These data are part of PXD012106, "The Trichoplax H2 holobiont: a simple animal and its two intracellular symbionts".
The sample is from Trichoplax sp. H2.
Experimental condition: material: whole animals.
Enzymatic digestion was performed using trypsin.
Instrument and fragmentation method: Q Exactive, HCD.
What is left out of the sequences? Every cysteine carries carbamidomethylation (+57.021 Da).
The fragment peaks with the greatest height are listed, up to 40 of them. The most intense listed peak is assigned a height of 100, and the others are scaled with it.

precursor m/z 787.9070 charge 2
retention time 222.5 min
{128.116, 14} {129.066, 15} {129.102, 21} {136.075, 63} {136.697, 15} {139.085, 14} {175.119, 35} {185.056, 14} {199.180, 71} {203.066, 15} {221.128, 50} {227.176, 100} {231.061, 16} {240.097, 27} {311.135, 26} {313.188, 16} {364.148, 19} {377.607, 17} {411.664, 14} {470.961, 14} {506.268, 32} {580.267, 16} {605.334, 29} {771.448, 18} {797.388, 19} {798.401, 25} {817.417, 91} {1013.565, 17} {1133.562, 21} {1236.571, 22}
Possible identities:
#1 LLIDTSDPDVPAYR | 90%
Modified residues: none
Calculated mass: 1573.7988 Da
Precursor error: +0.4 ppm
Explained intensity: 52%
Protein match: Metallo-beta-lactamase domain-containing protein (TRIADDRAFT_31980, B3SA45)
Precursor neutral mass: 1573.799 Da
Order taken from the database: I3-D7, P8-D9, P11-Y13
Labelled peaks: {"136.08": "Y immonium", "175.12": "y1", "185.06": "int(SD-H2O)", "199.18": "a2", "203.07": "int(SD)", "227.18": "b2", "506.27": "y4", "605.33": "y5", "817.42": "y7"}